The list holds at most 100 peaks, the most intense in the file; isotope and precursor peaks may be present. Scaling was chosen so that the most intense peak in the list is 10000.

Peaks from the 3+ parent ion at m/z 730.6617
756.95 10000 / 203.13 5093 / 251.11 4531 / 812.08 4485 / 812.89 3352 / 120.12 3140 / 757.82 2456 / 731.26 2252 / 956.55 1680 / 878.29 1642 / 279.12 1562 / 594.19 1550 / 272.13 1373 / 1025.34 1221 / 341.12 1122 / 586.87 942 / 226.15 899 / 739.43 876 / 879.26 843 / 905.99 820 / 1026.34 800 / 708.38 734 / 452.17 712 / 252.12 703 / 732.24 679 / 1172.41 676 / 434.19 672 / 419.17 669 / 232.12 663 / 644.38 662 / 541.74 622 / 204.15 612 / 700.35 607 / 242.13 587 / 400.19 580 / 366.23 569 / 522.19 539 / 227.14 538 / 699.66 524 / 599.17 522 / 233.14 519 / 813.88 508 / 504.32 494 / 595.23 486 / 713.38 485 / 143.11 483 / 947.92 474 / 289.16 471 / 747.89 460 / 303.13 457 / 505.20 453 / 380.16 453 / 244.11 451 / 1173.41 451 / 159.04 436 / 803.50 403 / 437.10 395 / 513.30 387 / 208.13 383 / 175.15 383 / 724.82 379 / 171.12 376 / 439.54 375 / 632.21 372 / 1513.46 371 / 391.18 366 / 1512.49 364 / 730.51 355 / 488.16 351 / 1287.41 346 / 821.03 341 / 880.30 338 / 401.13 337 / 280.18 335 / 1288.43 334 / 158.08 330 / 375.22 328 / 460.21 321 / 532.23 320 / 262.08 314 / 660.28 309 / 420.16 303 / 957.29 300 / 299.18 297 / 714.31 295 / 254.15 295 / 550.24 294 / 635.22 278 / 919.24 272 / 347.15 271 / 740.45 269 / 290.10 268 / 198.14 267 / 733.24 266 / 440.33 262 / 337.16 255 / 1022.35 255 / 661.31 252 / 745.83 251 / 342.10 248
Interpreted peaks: y1 +R 175.15, y2 +G 232.12, y3 +A 303.13, y4 +M 434.19, y5 +C[Carbamidomethyl] 594.19, y7 +FH 878.29, y8 +F 1025.34, y9 +F 1172.41, y9++ 586.87, y10 +D 1287.41, y10++ 644.38, y11++ +Q 708.38, y12++ +P 756.95, y15++ +GIQ 905.99, y16++ +T 956.55, b2 +FM 279.12, b3 +T 380.16, b4 +G 437.10, b5 +I 550.24, y1-NH3 158.08, y13-H2O++ 812.08, b4-H2O 419.17, b5-H2O 532.23, b6-H2O 660.28, a2 251.11, imm(F) 120.12, y5 isotope 595.23, y7 isotope 879.26, y8 isotope 1026.34, y9 isotope 1173.41, y10 isotope 1288.43
Suggested sequence: FMTGIQPQDFFFHC[Carbamidomethyl]MAGR (very strong)
Formula: C99H140N26O25S3; Theoretical neutral mass: 2188.9645 Da; Error: -0.6 ppm; Source protein: DNA-directed RNA polymerase I subunit RPA1 (RpI1, P91875); Residues: 933-950; Species: Drosophila melanogaster; Measured neutral mass: 2188.963 Da; Stretches of unproven order: F1-M2, F12-H13

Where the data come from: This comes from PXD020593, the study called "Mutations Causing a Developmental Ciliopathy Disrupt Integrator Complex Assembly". Species listed for the study: Drosophila melanogaster and Homo sapiens. Proteolytic enzyme: trypsin. The instrument was Orbitrap Fusion. Low-resolution MS/MS; allow 0.5 m/z on fragment masses.